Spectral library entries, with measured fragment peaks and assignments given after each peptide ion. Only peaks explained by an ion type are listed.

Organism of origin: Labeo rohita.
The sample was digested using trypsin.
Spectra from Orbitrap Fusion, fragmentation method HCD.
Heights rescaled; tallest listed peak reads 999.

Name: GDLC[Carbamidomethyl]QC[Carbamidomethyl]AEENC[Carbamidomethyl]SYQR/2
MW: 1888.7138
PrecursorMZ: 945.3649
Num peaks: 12
133.042 314 imm(C(cam))
175.118 351 y1+
286.138 261 b3+
303.171 211 y2+
827.340 596 y6+
956.378 424 y7+
1085.408 317 y8+
1156.456 999 y9+
1316.486 749 y10+
1317.493 758 y10+ iso1
1444.557 312 y11+
1445.562 416 y11+ iso1
Match probability: 0.99

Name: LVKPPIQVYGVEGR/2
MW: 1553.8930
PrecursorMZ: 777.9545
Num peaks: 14
136.074 103 imm(Y)
175.117 79 y1+
185.163 85 a2+
213.158 36 b2+
228.170 42 internal VK
232.138 65 y2+
559.302 50 y10++
607.826 999 y11++
671.873 180 y12++
680.336 57 y6+
907.456 65 y8+
1117.587 184 y10+
1214.640 605 y11+
1342.739 51 y12+
Match probability: 0.99

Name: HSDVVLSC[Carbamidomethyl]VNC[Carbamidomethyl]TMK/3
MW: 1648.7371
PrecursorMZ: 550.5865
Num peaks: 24
104.052 60 imm(M)
110.070 250 imm(H)
129.101 421 y1-H2O+
130.085 92 y1-NH3+
133.042 159 imm(C(cam))
147.111 182 y1+
225.096 94 b2+
278.151 60 y2+
326.173 86 b6++
340.123 137 b3+
379.197 100 y3+
411.195 99 a4+
439.190 521 b4+
510.262 140 a5+
538.258 999 b5+
651.340 263 b6+
653.269 441 y5+
720.360 149 b7-H2O+
738.369 76 b7+
752.337 363 y6+
898.403 74 b8+
912.364 244 y7+
999.397 400 y8+
1112.485 59 y9+
Match probability: 0.99